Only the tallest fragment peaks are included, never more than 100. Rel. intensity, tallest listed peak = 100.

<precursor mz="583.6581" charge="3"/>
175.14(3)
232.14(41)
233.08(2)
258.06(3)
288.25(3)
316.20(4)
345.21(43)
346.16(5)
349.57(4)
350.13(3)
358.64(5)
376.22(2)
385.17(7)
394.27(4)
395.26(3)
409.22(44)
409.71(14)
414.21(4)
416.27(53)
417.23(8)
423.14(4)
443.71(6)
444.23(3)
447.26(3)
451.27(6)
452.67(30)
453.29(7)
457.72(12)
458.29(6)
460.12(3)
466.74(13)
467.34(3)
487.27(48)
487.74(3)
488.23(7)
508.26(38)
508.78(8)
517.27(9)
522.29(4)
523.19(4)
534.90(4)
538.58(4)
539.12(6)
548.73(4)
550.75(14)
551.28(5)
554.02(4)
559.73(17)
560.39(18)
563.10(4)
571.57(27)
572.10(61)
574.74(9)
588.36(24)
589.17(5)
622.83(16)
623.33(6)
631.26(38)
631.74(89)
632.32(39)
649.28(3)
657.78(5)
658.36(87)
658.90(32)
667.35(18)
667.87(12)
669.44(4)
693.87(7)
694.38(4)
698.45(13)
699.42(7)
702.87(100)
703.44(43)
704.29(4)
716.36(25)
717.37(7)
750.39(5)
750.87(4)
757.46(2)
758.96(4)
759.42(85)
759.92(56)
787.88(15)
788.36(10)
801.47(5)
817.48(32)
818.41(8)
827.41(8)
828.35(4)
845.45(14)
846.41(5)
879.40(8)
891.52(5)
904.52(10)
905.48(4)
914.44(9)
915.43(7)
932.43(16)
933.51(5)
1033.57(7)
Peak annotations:
175.14  y1 +R
232.14  y2 +G
345.21  y3 +L
416.27  y4 +A
487.27  y5 +A
588.36  y6 +T
716.36  y7 +Q
845.45  y8 +E
932.43  y9 +S
466.74  y9++
559.73  y10++ +W
376.22  b1 +[TMTpro]-A
447.26  b2 +A
560.39  b3 +L
817.48  b5 +AW
904.52  b6 +S
1033.57  b7 +E
517.27  b7++
631.74  b9++ +QT
667.35  b10++ +A
702.87  b11++ +A
759.42  b12++ +L
787.88  b13++ +G
914.44  y9-H2O
457.72  y9-H2O++
550.75  y10-H2O++
508.26  b7-H2O++
622.83  b9-H2O++
658.36  b10-H2O++
417.23  y4 isotope
589.17  y6 isotope
717.37  y7 isotope
818.41  b5 isotope
846.41  y8 isotope
905.48  b6 isotope
933.51  y9 isotope
Ranked matches:
1) [TMTpro]-AALAWSEQTAALGR: confident
Elemental formula: C71[13C]7H126N20[15N]2O23
Calculated monoisotopic mass: 1747.9542 Da
Precursor error: -1.0 ppm
Share of listed intensity explained: 58%
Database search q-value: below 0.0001
Source protein: Ribose-5-phosphate isomerase B (KY5_2756c, A0A291Q8M2)
Location: 84-97
Species: Streptomyces formicae
Measured neutral mass: 1747.952 Da

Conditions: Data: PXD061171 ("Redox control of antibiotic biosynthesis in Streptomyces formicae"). The material is from Streptomyces formicae. Sample conditions: material: whole-cell biomass; medium: SFM agar; time: 5 days growth. Digested with trypsin. The instrument in this experiment was Orbitrap Eclipse; ions were fragmented by CID. Fragment masses are of low resolution, good to about 0.5 m/z.